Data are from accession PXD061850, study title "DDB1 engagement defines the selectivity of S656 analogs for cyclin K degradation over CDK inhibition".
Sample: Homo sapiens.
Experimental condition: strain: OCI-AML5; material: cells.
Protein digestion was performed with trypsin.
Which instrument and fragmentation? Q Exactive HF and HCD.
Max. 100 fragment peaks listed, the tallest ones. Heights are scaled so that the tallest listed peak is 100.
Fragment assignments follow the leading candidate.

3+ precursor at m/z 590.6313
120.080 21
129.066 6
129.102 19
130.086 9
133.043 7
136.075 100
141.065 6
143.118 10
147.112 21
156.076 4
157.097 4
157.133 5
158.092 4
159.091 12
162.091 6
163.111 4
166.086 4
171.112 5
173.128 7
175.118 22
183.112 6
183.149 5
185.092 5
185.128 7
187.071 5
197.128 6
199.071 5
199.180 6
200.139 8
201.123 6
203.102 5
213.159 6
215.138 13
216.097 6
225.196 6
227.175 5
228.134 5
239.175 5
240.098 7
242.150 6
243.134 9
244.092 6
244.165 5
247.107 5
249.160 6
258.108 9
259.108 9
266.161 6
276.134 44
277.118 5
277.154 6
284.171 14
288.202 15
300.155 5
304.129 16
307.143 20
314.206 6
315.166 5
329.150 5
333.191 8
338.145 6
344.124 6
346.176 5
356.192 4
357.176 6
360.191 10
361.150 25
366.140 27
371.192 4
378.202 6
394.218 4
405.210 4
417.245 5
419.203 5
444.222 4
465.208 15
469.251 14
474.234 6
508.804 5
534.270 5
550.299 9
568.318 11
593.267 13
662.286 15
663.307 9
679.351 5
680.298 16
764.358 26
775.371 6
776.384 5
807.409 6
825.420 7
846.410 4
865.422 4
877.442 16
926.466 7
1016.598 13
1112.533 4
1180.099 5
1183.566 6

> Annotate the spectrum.
147.11: y1, 284.17: y2, 469.25: y4, 568.32: y5, 825.42: y7, 926.47: y8, 1112.53: y10, 1183.57: y11, 141.07: b1, 304.13: b2, 361.15: b3, 474.23: b4, 129.10: y1-H2O, 130.09: y1-NH3, 266.16: y2-H2O, 394.22: y3-H2O, 679.35: y6-NH3, 807.41: y7-H2O, 344.12: b3-NH3, 276.13: a2, 258.11: internal-ADA, 300.16: internal-LAD, 357.18: internal-EQV, 371.19: internal-LADA, 136.08: immonium Y

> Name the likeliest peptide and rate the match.
(+26)-NYGILADATEQVGQHK
Confidence: high

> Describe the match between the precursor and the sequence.
We calculate m/z 590.6321, so the error is -1.3 ppm.

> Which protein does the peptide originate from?
Apoptosis inhibitor 5 (API5, Q9BZZ5), residues 10 to 25.